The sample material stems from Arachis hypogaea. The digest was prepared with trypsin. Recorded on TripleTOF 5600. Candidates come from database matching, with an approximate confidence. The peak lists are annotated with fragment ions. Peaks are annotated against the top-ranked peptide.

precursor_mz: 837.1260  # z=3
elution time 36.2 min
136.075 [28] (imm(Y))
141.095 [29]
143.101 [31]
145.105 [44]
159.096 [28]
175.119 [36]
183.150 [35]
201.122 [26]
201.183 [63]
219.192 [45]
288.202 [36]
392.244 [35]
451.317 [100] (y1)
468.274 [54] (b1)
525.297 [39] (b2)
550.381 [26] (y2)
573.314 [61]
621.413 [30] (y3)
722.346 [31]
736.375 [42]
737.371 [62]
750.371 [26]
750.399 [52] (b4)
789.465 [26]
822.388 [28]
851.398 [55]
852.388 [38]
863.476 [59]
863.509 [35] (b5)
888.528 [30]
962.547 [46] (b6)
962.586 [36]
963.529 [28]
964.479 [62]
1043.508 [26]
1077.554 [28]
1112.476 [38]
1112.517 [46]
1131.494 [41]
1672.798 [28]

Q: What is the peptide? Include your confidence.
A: [+304.2054]-YGPQIVPISQAEWDAVK[+304.2054]
How sure: 99%
Close rivals: none

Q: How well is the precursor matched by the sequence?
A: Error -11.0 ppm vs. calculated m/z 837.1352.

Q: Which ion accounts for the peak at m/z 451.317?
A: m/z 451.317 represents y1, namely the last residue (K), charge 1+.